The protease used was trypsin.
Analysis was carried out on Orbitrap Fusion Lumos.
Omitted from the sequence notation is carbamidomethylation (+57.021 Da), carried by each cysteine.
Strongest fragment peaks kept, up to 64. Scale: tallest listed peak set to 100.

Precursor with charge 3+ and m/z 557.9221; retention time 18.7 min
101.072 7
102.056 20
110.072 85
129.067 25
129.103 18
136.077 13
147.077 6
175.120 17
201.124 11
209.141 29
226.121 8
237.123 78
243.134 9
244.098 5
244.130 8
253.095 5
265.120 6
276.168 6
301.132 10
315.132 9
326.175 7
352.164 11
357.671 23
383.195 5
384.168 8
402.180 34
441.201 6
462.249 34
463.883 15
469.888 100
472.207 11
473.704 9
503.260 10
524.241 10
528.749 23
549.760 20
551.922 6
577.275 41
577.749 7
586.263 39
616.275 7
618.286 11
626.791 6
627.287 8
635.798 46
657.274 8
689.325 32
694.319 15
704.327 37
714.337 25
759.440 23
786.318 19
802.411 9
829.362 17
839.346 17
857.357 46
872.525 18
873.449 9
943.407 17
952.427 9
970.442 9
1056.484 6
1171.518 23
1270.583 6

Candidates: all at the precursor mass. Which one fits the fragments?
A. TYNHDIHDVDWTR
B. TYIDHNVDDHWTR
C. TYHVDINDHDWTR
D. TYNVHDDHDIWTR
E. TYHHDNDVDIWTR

The answer is C, TYHVDINDHDWTR. How many b and y ions match? 7 for A, 8 for B, 19 for C, 5 for D and 8 for E.

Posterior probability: 99%
Matched peaks: Imm-H (110.072), Imm-Y (136.077), y1 (175.120), a2 (237.123), int. DH (253.095), b2 (265.120), y2 (276.168), int. YH (301.132), int. HVD (352.164), y5++ (357.671), b3-H2O (384.168), b3 (402.180), y3 (462.249), y11+++ (469.888), y7++ (472.207), y12+++ (524.241), y8++ (528.749), parent-H2O+++ (551.922), y4 (577.275), y9-NH3++ (577.749), y9++ (586.263), b5 (616.275), y10-H2O++ (626.791), y10-NH3++ (627.287), y10++ (635.798), y11++ (704.327), y5 (714.337), y6 (829.362), y7 (943.407), y8 (1056.484), y9 (1171.518), y10 (1270.583)